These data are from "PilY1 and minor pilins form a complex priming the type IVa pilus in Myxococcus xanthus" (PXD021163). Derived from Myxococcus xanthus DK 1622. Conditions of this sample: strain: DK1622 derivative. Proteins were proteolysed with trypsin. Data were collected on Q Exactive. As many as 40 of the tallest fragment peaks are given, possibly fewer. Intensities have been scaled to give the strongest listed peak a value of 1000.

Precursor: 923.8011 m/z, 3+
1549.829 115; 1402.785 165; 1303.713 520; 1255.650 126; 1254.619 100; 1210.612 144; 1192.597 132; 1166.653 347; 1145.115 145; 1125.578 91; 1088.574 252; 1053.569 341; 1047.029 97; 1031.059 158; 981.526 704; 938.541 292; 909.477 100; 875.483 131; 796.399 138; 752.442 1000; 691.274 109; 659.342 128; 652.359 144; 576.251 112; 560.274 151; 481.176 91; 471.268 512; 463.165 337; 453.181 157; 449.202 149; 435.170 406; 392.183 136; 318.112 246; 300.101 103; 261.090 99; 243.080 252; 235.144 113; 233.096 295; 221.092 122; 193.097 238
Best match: EMGYLDVPDSLFVHLDSVPALPAQR
Certainty: 99%
Formula: C125H193N31O38S
Calculated monoisotopic mass: 2768.3844 Da
Precursor error: -1.0 ppm
Backbone bonds with an ion: 14 of 24
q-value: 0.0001
Taxon: Myxococcus xanthus
Observed mass: 2768.381 Da
Order taken from the database: E1-M2, P8-D9, S10-F12, S17-V18, P19-L21, P22-R25
Fragment assignments:
1549.829 115 ?; 1402.785 165 y13; 1303.713 520 y12; 1255.650 126 ?; 1254.619 100 ?; 1210.612 144 ?; 1192.597 132 ?; 1166.653 347 y11; 1145.115 145 y21 2+; 1125.578 91 ?; 1088.574 252 y20 2+; 1053.569 341 y10; 1047.029 97 ?; 1031.059 158 y19 2+; 981.526 704 y18 2+; 938.541 292 y9; 909.477 100 ?; 875.483 131 y16 2+; 796.399 138 ?; 752.442 1000 y7; 691.274 109 b6-H2O; 659.342 128 internal PDSLFV; 652.359 144 y12 2+; 576.251 112 b5-H2O; 560.274 151 internal PDSLF; 481.176 91 b4; 471.268 512 y4; 463.165 337 b4-H2O; 453.181 157 a4; 449.202 149 internal GYLD; 435.170 406 ?; 392.183 136 internal YLD; 318.112 246 b3; 300.101 103 b3-H2O; 261.090 99 b2; 243.080 252 b2-H2O; 235.144 113 ?; 233.096 295 a2; 221.092 122 internal GY; 193.097 238 internal GY-CO